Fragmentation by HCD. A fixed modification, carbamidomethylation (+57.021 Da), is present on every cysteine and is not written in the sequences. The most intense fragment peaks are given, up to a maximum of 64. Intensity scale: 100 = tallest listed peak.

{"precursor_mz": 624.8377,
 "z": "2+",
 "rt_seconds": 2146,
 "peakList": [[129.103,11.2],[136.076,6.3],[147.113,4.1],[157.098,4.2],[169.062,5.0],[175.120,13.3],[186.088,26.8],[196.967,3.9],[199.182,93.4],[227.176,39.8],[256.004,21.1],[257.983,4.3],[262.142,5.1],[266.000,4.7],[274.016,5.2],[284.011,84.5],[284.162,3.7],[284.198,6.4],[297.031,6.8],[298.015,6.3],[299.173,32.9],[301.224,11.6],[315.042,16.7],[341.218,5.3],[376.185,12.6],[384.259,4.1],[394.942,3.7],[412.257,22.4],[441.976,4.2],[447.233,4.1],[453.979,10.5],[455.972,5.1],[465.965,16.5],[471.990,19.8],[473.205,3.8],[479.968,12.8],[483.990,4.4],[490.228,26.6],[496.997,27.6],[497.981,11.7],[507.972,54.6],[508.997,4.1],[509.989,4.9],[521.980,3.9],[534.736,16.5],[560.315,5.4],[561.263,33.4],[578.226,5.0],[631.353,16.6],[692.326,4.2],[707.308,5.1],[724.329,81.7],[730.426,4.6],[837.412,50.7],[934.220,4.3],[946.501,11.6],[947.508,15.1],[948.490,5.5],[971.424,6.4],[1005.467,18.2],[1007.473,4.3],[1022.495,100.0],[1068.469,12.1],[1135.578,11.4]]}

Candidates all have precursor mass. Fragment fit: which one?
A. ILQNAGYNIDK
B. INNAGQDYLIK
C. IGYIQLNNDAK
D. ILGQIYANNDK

Choice D, ILGQIYANNDK. Matched b and y ions per candidate: 5 for A, 2 for B, 3 for C and 12 for D.

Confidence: 0.99
Annotation:
y1-H2O: 129.103
immonium Y: 136.076
y1: 147.113
internal GQ: 186.088
a2: 199.182
b2: 227.176
y2: 262.142
b3: 284.198
internal LGQ: 299.173
y3: 376.185
a4: 384.259
b4: 412.257
y4-NH3: 473.205
y4: 490.228
y5: 561.263
y6-NH3: 707.308
y6: 724.329
y7: 837.412
y9-NH3: 1005.467
y9: 1022.495
y10: 1135.578